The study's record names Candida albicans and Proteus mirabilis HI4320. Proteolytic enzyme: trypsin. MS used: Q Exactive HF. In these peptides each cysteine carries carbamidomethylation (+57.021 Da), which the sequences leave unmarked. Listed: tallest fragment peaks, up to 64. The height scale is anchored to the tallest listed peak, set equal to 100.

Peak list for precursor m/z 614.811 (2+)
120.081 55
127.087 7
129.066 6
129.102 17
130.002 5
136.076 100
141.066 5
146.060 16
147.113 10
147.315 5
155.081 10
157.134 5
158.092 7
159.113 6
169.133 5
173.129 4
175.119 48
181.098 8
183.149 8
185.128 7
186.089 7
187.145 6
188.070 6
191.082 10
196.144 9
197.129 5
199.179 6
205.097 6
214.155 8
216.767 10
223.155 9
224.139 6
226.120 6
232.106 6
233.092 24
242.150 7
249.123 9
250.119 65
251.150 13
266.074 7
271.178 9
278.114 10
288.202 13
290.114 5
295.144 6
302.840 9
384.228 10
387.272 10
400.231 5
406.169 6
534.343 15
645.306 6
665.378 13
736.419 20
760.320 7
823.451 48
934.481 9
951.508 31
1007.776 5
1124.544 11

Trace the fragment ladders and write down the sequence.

A neutral mass of 1227.607 Da follows from the precursor at m/z 614.811 with charge 2+.

y series | from C-terminus | start H2O + H+ (19.018):
y1 175.119: +156.101 = R
y2 288.202: +113.083 = L/I
y3 387.272: +99.070 = V
y4 534.343: +147.071 = F
y5 665.378: +131.035 = M
y6 736.419: +71.041 = A
y7 823.451: +87.032 = S
y8 951.508: +128.057 = Q
End of the y ladder to MH+: 277.11 = tentatively N + Y, order unknown

The b ladder begins at 1.007 (a proton) and is read from the N-terminus:
b2 278.114: +277.107 = tentatively N + Y, order unknown
b3 406.169: +128.055 = Q

So far the sequence reads (277.107 Da)QSAMFVLR, with masses in place of the unread parts. L is written for L/I.

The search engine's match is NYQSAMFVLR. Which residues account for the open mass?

NY weighs 277.106, for the gap of 277.107.
Peptide mass: 1227.607 Da (calculated).

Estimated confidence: 0.99
Fragment ions: 120.081 -> F immonium | 136.076 -> Y immonium | 158.092 -> y(1)-NH3 | 175.119 -> y(1) | 250.119 -> a(2) | 271.178 -> y(2)-NH3 | 278.114 -> b(2) | 288.202 -> y(2) | 387.272 -> y(3) | 406.169 -> b(3) | 534.343 -> y(4) | 665.378 -> y(5) | 736.419 -> y(6) | 823.451 -> y(7) | 934.481 -> y(8)-NH3 | 951.508 -> y(8)